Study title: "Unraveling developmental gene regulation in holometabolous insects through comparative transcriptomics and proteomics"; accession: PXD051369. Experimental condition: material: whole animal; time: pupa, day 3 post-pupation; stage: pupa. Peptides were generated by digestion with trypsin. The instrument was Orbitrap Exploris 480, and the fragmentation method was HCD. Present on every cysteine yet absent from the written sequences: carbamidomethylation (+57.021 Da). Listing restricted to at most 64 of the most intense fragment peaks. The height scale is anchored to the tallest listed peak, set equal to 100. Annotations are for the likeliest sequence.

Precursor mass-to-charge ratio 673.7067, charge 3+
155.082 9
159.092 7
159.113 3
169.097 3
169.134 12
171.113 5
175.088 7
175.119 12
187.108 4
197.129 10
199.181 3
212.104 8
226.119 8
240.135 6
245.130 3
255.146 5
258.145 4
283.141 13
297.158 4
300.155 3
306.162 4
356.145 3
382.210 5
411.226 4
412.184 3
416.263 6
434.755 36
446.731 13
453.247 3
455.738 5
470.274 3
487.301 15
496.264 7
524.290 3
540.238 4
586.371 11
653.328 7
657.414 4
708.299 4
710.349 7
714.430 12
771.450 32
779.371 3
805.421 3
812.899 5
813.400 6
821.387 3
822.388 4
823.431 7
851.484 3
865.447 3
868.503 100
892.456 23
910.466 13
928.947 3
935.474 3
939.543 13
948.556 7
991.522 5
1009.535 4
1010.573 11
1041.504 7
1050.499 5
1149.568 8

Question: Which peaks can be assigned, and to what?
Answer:
mz,ion
175.12,y1 +R
416.26,y4 +AVA
487.30,y5 +A
586.37,y6 +V
714.43,y8 +GA
771.45,y9 +G
868.50,y10 +P
434.76,y10++
939.54,y11 +A
470.27,y11++
1010.57,y12 +A
155.08,b2 +GP
226.12,b3 +A
297.16,b4 +A
412.18,b5 +D
540.24,b7 +GA
653.33,b8 +L
710.35,b9 +G
823.43,b10 +L
910.47,b11 +S
1009.54,b12 +V
851.48,y10-NH3
805.42,b10-H2O
892.46,b11-H2O
991.52,b12-H2O
159.11,internal-SV-CO
169.10,internal-PA
171.11,internal-LG
187.11,internal-SV
212.10,internal-PGG
240.14,internal-PAA
258.15,internal-GLS
283.14,internal-APGG
382.21,internal-PGGAV
453.25,internal-PGGAVA

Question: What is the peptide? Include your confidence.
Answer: GPAADGALGLSVAAPGGAVAAVAR
Estimated probability: 99%
Next best: none close

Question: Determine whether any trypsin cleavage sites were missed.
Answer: No.

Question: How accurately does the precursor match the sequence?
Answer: The error is +3.7 ppm relative to the theoretical m/z of 673.7042.